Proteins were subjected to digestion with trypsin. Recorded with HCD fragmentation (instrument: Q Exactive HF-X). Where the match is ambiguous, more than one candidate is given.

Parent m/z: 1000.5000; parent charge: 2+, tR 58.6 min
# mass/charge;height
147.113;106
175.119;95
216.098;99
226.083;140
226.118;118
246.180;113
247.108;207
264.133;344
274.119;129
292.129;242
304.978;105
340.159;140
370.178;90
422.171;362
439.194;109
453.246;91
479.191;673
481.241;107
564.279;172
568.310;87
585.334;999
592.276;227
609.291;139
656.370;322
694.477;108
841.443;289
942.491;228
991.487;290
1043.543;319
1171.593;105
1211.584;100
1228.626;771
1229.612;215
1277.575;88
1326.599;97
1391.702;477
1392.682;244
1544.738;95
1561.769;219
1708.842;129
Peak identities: 147.11 y1 +K | 246.18 y2 +V | 585.33 y5 +PQN | 656.37 y6 +A | 841.44 y8 +GQ | 942.49 y9 +T | 1043.54 y10 +T | 1171.59 y11 +Q | 1228.63 y12 +G | 1391.70 y13 +Y | 1561.77 y15 +GL | 1708.84 y16 +F | 292.13 b2 +QY | 439.19 b3 +F | 609.29 b5 +GL | 568.31 y5-NH3 | 1211.58 y12-NH3 | 1544.74 y15-NH3 | 274.12 b2-H2O | 422.17 b3-NH3 | 479.19 b4-NH3 | 592.28 b5-NH3 | 1326.60 b12-H2O | 264.13 a2 | 991.49 precursor-H2O++ | 226.12 int. PQ | 340.16 int. PQN | 481.24 int. YFGL
Putative peptide: QYFGLYGQTTGQAPQNVK [very strong]
Chemical formula: C90H134N24O28; Error: +2.8 ppm; Explained intensity: 82%; Backbone bonds with an ion: 12 of 17; Observed mass: 1998.985 Da